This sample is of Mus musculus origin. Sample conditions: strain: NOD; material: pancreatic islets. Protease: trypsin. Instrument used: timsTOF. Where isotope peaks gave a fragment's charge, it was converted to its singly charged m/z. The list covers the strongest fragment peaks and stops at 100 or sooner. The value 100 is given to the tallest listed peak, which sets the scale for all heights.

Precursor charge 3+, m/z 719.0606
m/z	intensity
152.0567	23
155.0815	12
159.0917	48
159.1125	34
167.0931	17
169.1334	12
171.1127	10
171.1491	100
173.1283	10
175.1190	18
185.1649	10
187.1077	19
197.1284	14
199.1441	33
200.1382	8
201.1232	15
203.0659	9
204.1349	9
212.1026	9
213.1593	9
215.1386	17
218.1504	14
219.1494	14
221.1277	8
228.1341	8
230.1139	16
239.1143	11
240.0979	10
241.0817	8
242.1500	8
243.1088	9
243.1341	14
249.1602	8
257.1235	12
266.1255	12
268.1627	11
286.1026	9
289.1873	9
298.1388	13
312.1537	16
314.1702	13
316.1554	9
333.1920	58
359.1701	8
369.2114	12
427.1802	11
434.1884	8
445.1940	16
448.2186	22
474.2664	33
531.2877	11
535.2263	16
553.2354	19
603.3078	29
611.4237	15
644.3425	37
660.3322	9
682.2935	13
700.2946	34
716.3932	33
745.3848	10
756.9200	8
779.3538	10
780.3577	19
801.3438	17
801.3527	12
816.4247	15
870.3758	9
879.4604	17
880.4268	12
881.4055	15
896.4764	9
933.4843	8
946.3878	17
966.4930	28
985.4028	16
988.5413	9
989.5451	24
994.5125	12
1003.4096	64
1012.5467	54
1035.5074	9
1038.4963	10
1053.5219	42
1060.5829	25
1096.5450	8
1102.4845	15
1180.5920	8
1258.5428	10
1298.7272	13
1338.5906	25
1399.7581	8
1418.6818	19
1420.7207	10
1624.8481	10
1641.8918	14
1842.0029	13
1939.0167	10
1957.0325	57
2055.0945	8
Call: VVDSLQ(+0.98)LTGTKPVATPVDWK
Estimated confidence: 95%
Modified residues: deamidation on Q6
Elemental formula: C98H159N23O31
Theoretical neutral mass: 2154.1572 Da
Precursor mass error: +1.3 ppm
Bonds covered: 11 of 19
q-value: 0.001
Observed mass: 2154.160 Da
Order not fixed by the main ion series: S4-L5, T8-K11, P12-V13, P16-V17, W19-K20
What each peak is:
159.0917: imm. W
171.1491: a2
199.1441: b2
312.1537: internal PVD
314.1702: b3
333.1920: y2
369.2114: internal PVAT
445.1940: internal DSLQ(+0.98)
448.2186: y3
644.3425: y5
745.3848: y6
756.9200: y14(2+)
816.4247: y7
896.4764: b9-H2O
1012.5467: y9
1399.7581: y13
1624.8481: y15-NH3
1641.8918: y15
1842.0029: y17
1939.0167: y18-H2O
1957.0325: y18